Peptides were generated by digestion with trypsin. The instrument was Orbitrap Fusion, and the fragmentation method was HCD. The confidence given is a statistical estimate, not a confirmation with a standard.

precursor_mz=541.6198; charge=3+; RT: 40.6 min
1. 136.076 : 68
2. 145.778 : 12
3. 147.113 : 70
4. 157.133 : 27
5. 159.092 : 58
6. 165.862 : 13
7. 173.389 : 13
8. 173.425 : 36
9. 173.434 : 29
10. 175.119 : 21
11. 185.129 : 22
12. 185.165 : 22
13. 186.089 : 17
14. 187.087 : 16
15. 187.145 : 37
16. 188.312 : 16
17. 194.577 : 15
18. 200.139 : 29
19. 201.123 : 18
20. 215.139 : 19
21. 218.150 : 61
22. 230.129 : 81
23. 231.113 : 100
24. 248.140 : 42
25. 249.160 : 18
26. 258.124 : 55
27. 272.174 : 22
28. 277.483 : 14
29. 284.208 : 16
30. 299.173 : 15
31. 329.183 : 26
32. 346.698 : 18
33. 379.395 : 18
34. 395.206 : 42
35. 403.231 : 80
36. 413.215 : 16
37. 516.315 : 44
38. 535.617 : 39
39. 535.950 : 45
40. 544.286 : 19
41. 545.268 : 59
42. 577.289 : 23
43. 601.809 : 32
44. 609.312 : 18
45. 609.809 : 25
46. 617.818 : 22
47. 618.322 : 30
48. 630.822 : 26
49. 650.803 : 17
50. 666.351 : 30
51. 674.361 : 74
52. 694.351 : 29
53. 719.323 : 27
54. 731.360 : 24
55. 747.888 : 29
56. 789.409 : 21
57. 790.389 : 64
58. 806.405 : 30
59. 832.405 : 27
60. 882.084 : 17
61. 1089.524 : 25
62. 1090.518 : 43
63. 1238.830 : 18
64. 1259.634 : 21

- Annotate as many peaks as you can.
  y1 at 147.113, y2 at 218.150, y4 at 403.231, y5 at 516.315, y9 2+ at 544.286, y10 2+ at 617.818, y11 2+ at 674.361, y12 2+ at 747.888, b5 2+ at 346.698, y2-H2O at 200.139, y2-NH3 at 201.123, y3-NH3 at 329.183, y10-NH3 2+ at 609.312, b2-H2O at 258.124, b6-H2O at 789.409, b6-NH3 at 790.389, b6-H2O 2+ at 395.206, b8-H2O at 1089.524, b8-NH3 at 1090.518, b8-H2O 2+ at 545.268, b9-H2O 2+ at 601.809, b10-H2O at 1259.634, b11-H2O 2+ at 694.351, a2 at 248.140, parent-H2O 3+ at 535.617, parent-NH3 3+ at 535.950, int GQ at 186.089, int IGQ at 299.173, int NIGQ at 413.215, imm(W) at 159.092, y10-NH3 2+ M+1 at 609.809, y10 2+ M+1 at 618.322

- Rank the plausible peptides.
  QFLFRDWNIGQAK 99%